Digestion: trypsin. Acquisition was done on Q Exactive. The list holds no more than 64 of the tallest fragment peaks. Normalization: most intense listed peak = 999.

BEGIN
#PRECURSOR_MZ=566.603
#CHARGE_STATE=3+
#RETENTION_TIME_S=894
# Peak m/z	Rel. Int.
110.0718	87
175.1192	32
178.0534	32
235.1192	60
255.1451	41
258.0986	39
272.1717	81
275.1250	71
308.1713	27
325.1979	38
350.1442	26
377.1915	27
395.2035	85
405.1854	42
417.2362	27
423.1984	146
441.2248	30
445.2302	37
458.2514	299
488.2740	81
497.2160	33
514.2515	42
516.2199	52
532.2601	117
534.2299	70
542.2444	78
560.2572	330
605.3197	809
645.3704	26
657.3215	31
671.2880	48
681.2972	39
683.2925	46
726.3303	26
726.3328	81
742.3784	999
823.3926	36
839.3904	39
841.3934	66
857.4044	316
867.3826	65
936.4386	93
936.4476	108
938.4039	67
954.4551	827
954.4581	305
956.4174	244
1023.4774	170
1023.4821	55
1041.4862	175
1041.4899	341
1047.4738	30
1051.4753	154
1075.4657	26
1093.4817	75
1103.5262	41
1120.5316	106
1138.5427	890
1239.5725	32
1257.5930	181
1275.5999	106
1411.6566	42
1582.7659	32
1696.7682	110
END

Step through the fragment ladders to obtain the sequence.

The neutral mass calculated from the precursor m/z 566.603 and charge 3+ is 1696.787 Da.

The y series goes from the C-terminus, and its starting value is water plus a proton (19.018):
y1 175.1192: +156.1014 = R
y2 272.1717: +97.0525 = P
y3 458.2514: +186.0797 = W
y4 605.3197: +147.0683 = F
y5 742.3784: +137.0587 = H
y6 857.4044: +115.0260 = D
y7 954.4581: +97.0537 = P
y8 1041.4899: +87.0318 = S
y9 1138.5427: +97.0528 = P
y10 1275.5999: +137.0572 = H
y? 1582.7659: +307.1660 = an unread stretch
Taking the last y ion from MH+ leaves 115.03 = maybe D

Reading from the N-terminal end, the b series starts at a proton (1.007):
b? 423.1984: +422.1911 = an unread stretch
b? 560.2572: +137.0588 = H
b? 841.3934: +281.1362 = an unread stretch
b? 956.4174: +115.0240 = D
b? 1093.4817: +137.0643 = H

Putting the steps together: {115.03}{307.1660}HPSPDHFWPR. This is not a full sequence.

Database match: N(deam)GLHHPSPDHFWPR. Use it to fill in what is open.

Gap 115.03 -> N(deam) (115.027)
Gap 307.1660 -> GLH (307.164)
The peptide's calculated mass is 1696.786 Da.

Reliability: confident, 98%
Ion assignments: 110.0718 is imm(H) | 175.1192 is y1 | 235.1192 is internal-HP | 255.1451 is y2-NH3 | 272.1717 is y2 | 275.1250 is internal-HH | 308.1713 is internal-GLH | 350.1442 is internal-PDH | 395.2035 is a4 | 405.1854 is b4-H2O | 423.1984 is b4 | 441.2248 is y3-NH3 | 445.2302 is internal-GLHH | 458.2514 is y3 | 497.2160 is internal-PDHF | 532.2601 is a5 | 534.2299 is internal-PSPDH | 542.2444 is b5-H2O | 560.2572 is b5 | 605.3197 is y4 | 681.2972 is internal-PSPDHF | 683.2925 is internal-PDHFW | 726.3328 is b7-H2O | 742.3784 is y5 | 839.3904 is y6-H2O | 841.3934 is b8 | 857.4044 is y6 | 936.4476 is y7-H2O | 938.4039 is b9-H2O | 954.4581 is y7 | 956.4174 is b9 | 1023.4774 is y8-H2O | 1041.4899 is y8 | 1075.4657 is b10-H2O | 1093.4817 is b10 | 1120.5316 is y9-H2O | 1138.5427 is y9 | 1257.5930 is y10-H2O | 1275.5999 is y10 | 1582.7659 is y13